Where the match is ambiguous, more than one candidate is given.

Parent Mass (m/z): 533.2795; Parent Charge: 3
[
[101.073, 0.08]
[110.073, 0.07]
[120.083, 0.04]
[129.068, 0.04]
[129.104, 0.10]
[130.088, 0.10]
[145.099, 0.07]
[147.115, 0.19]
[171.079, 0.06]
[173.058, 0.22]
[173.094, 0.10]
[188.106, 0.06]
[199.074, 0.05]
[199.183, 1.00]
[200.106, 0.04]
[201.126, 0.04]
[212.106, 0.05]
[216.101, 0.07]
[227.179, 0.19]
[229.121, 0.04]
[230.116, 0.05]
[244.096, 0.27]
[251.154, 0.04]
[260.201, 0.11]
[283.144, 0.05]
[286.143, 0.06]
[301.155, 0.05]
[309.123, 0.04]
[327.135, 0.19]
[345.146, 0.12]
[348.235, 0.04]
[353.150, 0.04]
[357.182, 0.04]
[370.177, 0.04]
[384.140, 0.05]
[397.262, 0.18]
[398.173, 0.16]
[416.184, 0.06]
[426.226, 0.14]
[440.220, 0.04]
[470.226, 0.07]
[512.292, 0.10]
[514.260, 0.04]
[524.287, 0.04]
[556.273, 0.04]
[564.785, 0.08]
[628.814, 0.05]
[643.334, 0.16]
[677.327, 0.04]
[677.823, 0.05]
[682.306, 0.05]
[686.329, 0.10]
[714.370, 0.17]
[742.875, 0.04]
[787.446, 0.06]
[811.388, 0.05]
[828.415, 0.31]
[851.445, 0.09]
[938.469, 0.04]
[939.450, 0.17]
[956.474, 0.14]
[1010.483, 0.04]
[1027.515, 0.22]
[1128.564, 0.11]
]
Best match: IIDGATAQNAMN[Deamidated]HIK
P(correct): 99%
Other possibilities: -
Monoisotopic mass: 1596.7930 Da
Precursor mass error: +14.8 ppm
Share of listed intensity explained: 81%
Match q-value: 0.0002
Peak labels: a2 at 199.183; y7 at 828.415; int(DGA) at 244.096; y9 at 1027.515; int(DG) at 173.058; b2 at 227.179; y1 at 147.115; y3 at 397.262; y6 at 714.370; y8-NH3 at 939.450; y5 at 643.334; y8 at 956.474; int(DGAT) at 345.146; y10 at 1128.564; y2 at 260.201; int(AT) at 173.094; y1-H2O at 129.104; y13++ at 686.329; y4 at 512.292; y1-NH3 at 130.088; imm. Q at 101.073; y10++ at 564.785; int(AT-CO) at 145.099; y8-NH3++ at 470.226; imm. H at 110.073; int(IDG) at 286.143; int(TAQ-H2O) at 283.144; y7-NH3 at 811.388; y12++ at 628.814; int(TAQ) at 301.155; int(GAT-H2O) at 212.106; int(GAT) at 230.116; int(MN[Deamidated]H) at 384.140; y13-NH3++ at 677.823; y10-NH3++ at 556.273; int(HI) at 251.154; int(AQ) at 200.106; y9++ at 514.260; y13-H2O++ at 677.327; y9-NH3 at 1010.483; int(ID-CO) at 201.126; int(GA) at 129.068; int(IDGA) at 357.182; b10-NH3 at 938.469; int(ID) at 229.121; y14++ at 742.875

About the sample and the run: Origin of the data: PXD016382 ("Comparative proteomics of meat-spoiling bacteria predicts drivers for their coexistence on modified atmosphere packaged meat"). Conditions of this sample: material: bacterial cells; medium: meat simulation medium; time: exponential growth phase. Enzyme: trypsin. Precursors were fragmented using HCD; instrument: Q Exactive HF-X.